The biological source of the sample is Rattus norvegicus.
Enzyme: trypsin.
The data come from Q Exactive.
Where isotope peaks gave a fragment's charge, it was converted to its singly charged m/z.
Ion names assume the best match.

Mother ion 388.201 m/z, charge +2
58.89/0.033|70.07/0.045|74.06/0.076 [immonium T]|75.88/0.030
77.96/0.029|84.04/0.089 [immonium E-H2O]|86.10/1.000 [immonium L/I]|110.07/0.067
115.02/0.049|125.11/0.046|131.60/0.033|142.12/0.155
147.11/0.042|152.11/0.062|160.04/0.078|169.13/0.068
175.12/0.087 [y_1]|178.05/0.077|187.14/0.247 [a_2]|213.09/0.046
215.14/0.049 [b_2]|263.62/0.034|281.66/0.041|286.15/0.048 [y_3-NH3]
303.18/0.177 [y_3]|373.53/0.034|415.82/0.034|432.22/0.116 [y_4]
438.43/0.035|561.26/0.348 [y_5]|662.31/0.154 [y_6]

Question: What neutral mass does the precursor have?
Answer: Using (m/z − 1.00728) × 2, the mass is 774.387 Da.

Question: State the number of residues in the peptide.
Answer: Residue count: 7.

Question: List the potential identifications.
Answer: ITEEGAR
ID confidence: 99%
Alternative assignments: none

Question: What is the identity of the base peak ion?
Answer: Identity of m/z 86.10: immonium L/I - the immonium ion of leucine or isoleucine.

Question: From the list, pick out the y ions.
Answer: y1, y3, y4, y5 and y6.

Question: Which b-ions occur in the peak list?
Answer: b2.

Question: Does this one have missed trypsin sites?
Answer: No, none.